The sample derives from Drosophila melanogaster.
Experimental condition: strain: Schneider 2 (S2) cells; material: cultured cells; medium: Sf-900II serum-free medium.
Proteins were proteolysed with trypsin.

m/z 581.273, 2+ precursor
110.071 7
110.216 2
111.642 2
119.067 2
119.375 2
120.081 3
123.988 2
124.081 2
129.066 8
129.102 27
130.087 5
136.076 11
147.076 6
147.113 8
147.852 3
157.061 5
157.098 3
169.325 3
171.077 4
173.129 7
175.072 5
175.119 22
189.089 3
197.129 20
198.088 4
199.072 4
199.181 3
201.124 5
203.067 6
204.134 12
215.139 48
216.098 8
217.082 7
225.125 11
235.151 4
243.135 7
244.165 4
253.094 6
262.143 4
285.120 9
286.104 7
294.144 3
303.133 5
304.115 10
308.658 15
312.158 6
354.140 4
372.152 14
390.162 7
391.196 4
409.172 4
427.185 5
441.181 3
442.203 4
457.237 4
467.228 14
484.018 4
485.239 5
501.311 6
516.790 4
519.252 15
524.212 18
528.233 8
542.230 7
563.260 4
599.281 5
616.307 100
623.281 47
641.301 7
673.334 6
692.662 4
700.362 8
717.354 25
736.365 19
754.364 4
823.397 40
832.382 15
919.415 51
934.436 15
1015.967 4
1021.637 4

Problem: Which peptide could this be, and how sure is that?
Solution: ELSDTPGATDR (0.99)

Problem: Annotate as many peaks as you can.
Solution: internal GA = 129.066; internal LS-28 = 173.129; internal SD-28 = 175.072; y(1) = 175.119; internal DT-28 = 189.089; internal DT-18 = 199.072; internal LS = 201.124; internal SD = 203.067; a(2) = 215.139; internal DT = 217.082; b(2)-18 = 225.125; b(2) = 243.135; internal SDT-18 = 286.104; internal SDT = 304.115; y(6)(2+) = 308.658; b(3)-18 = 312.158; y(3) = 391.196; b(4)-18 = 427.185; y(5) = 519.252; b(5)-18 = 528.233; y(6)-17 = 599.281; y(6) = 616.307; y(7) = 717.354; y(8) = 832.382; y(9) = 919.415

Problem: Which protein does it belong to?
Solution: Ectopic P granules protein 5 homolog (Epg5, Q9VE34), residues 451 to 461.

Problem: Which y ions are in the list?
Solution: y1, y3, y5, y6, y7, y8 and y9.

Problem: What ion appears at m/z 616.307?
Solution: m/z 616.307 is identified as y(6), representing the last 6 residues (PGATDR), charge 1+.

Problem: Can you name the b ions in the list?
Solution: b2.